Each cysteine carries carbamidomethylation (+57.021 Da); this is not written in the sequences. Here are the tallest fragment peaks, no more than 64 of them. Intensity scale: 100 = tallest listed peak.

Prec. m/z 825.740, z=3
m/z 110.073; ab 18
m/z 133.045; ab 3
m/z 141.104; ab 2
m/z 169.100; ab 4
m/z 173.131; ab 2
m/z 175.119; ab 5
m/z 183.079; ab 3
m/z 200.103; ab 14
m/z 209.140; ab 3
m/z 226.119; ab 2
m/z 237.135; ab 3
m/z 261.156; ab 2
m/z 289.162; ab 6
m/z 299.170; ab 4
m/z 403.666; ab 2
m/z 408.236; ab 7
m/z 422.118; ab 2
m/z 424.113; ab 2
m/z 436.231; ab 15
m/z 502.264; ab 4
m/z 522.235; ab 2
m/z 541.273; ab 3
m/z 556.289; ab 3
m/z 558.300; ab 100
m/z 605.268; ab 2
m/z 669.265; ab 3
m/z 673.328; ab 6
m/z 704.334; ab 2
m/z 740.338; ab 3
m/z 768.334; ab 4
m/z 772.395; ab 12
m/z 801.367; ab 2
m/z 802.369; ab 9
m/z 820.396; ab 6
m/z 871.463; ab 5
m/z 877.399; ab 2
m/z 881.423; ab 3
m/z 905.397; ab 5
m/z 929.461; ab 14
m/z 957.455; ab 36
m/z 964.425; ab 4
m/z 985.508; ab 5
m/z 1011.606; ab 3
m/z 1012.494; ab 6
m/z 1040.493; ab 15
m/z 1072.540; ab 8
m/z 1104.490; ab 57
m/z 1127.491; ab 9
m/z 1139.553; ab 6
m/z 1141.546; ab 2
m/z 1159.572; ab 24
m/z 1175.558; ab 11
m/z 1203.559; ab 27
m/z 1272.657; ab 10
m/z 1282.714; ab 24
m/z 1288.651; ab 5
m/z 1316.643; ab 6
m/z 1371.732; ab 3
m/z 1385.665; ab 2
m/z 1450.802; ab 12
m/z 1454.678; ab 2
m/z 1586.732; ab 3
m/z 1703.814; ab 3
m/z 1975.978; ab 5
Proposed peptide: AQVHPETGHM[+15.9949]VISSNVVDPQTGR, 99%
Elemental formula: C103H167N33O36S | Calculated mass: 2474.1972 Da | Explained intensity: 78% | Bonds covered: 15 of 22 | Order not shown by the fragments: A1-Q2, P5-G8, P19-G22
Peak annotations: Imm-H = 110.073; y1 = 175.119; b2-NH3 = 183.079; b2 = 200.103; int VH-CO = 209.140; int PQ = 226.119; int VH = 237.135; b3 = 299.170; a4 = 408.236; b4 = 436.231; int PETGH = 522.235; y5-NH3 = 541.273; y5 = 558.300; int PETGHM[+15.9949] = 669.265; y6 = 673.328; y7 = 772.395; b8 = 820.396; y8 = 871.463; a9 = 929.461; b9 = 957.455; y9 = 985.508; b10-CH4SO = 1040.493; y10 = 1072.540; b10 = 1104.490; b11-CH4SO = 1139.553; y11 = 1159.572; a11 = 1175.558; b11 = 1203.559; y12 = 1272.657; a12 = 1288.651; b12 = 1316.643; y13 = 1371.732; b13-H2O = 1385.665; b15-H2O = 1586.732; b16 = 1703.814; y19-CH4SO = 1975.978

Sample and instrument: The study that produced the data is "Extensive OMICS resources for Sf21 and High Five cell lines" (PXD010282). Species in the dataset: Spodoptera frugiperda and Trichoplusia ni. Experimental condition: strain: Sf21; material: cells; extract: tryptic peptides, high pH reversed-phase prefractionated; method: MaxQuant Andromeda peak list, HCD FTMS. The protein sample was treated with trypsin for digestion. Fragment peaks have been charge-reduced to 1+ wherever their charge could be determined.